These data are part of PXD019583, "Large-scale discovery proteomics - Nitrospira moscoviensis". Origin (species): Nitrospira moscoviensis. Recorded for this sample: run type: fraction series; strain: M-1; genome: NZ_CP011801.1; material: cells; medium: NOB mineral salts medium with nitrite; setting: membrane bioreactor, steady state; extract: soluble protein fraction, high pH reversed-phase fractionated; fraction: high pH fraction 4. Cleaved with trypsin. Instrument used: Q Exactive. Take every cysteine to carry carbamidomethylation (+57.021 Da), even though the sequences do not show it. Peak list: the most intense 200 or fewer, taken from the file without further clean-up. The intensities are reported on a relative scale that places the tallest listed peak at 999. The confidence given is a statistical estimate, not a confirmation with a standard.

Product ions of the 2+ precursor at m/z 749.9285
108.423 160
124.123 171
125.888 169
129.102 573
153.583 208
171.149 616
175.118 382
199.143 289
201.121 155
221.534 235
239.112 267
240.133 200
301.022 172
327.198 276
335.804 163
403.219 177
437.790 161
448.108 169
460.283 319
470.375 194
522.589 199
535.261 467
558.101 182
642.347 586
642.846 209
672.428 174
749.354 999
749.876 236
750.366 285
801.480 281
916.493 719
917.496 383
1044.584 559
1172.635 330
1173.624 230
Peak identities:
  175.12 y1
  460.28 y4
  672.43 y6
  801.48 y7
  916.49 y8
  1044.58 y9
  1172.64 y10
  199.14 b2
  327.20 b3
  642.35 y11-17^2
  171.15 a2
  201.12 VT internal
  642.85 y11-17^2 M+1
  917.50 y8 M+1
Top hit: VVQQKDELVTALR, confident
Modifications: none; Chemical formula: C65H115N19O21; Monoisotopic mass: 1497.8515 Da; Precursor mass error: -6.0 ppm; Backbone bonds with an ion: 8 of 12; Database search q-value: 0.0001; Species: Nitrospira moscoviensis; Observed mass: 1497.842 Da; Residues whose order the peaks leave open: L8-V9, T10-L12